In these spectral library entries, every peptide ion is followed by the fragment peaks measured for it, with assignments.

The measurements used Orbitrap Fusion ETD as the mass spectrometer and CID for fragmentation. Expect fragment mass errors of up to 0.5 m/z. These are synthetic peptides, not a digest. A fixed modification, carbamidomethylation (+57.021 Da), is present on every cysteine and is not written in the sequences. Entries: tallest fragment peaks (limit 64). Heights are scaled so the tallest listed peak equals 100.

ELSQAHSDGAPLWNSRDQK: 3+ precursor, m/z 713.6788
(257.2 9)
(258.2 13)
(275.2 16) [y2]
(402.2 16)
(403.3 9)
(500.1 7)
(513.3 6)
(516.2 13)
(538.2 6)
(539.3 10)
(563.5 7)
(572.3 22) [y9++]
(604.2 9) [y16+++ or b12++]
(605.0 6)
(633.1 26) [y5 or y17+++]
(636.5 27) [y11++]
(638.2 7) [a6]
(648.4 7)
(649.4 29)
(669.4 6)
(670.6 15)
(672.4 7)
(677.3 7)
(678.3 7)
(681.4 48)
(682.5 11)
(685.5 12)
(691.5 8)
(692.5 7)
(694.4 8)
(695.4 57)
(696.3 21)
(697.3 10)
(699.0 7)
(701.9 56)
(704.4 60)
(705.4 12)
(707.6 27)
(737.5 14) [y13++]
(747.4 9) [y6]
(774.3 6)
(805.9 36) [y14++]
(812.0 24)
(841.5 21) [y15++]
(861.5 10)
(868.3 7) [b8]
(869.4 7)
(870.5 7)
(890.0 16)
(915.1 6)
(924.0 84) [b17-H2O++]
(924.9 9)
(933.1 100) [b17++]
(949.1 16) [y17++]
(954.6 12)
(956.2 7)
(978.3 15) [b10-H2O]
(979.4 7)
(988.1 12) [b18-H2O++]
(996.6 20)
(997.5 12)
(1023.3 10)
(1024.4 18)
(1025.4 7)
How sure: 0.99